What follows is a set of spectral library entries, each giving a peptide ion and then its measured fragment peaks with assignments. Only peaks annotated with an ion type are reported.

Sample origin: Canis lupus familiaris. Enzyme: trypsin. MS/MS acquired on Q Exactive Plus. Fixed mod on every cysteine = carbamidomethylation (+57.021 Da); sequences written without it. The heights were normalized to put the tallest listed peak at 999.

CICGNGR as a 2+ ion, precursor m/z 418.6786
86.0969 = 999 "immonium L/I"
112.0871 = 59 "immonium R-NH3"
133.0430 = 286 "a1+"
175.1190 = 206 "y1+"
246.1269 = 785 "a2+"
274.1232 = 51 "b2+"
403.2043 = 167 "y4+"
563.2347 = 486 "y5+"
659.2935 = 67 "y6-NH3+"
676.3198 = 43 "y6+"
P(correct): 0.95